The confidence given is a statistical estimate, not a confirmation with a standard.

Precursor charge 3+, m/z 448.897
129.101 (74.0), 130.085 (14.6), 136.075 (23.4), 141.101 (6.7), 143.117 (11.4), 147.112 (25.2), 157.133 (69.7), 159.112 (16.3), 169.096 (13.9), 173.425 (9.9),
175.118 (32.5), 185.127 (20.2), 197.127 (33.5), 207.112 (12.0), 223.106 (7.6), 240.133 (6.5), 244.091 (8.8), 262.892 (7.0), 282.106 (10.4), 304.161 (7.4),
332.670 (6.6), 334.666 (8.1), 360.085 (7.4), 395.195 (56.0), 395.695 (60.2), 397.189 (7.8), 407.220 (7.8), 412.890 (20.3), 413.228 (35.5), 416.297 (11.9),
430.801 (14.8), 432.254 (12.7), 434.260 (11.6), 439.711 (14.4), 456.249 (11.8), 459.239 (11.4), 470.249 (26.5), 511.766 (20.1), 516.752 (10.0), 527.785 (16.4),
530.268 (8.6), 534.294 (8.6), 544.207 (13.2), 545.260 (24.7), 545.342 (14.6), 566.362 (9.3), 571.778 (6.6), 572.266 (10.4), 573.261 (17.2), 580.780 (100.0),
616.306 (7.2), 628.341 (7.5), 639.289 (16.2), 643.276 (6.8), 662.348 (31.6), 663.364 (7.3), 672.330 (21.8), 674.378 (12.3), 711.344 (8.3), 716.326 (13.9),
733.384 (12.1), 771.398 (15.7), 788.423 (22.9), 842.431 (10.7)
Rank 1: AIAGDENEIKER 0.99
Mods: none
Elemental formula: C55H93N17O22
Calculated mass: 1343.6681 Da
Explained intensity: 32%
From protein: Phosphoglucomutase (CLOSTASPAR_06746, C0DBT9)
Residues: 27-38
Stretches of unproven order: A1-I2
Explained peaks: 157.133: a2, 175.118: y1, 185.127: b2, 244.091: internal AGD, 304.161: y2, 432.254: y3, 459.239: y7^2, 516.752: y8^2, 545.260: y9^2, 545.342: y4, 571.778: y10-H2O^2, 572.266: y10-NH3^2, 580.780: y10^2, 674.378: y5, 771.398: y6-NH3, 788.423: y6

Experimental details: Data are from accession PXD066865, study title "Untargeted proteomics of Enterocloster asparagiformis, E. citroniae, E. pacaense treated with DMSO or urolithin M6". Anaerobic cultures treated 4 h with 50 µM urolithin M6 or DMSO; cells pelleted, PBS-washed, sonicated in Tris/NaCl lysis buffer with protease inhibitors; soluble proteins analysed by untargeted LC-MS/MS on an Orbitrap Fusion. Sample details: material: cell lysate; treatment: vehicle (DMSO); time: 4 h. Proteins were cut into peptides with trypsin. The spectra were recorded on Orbitrap Fusion.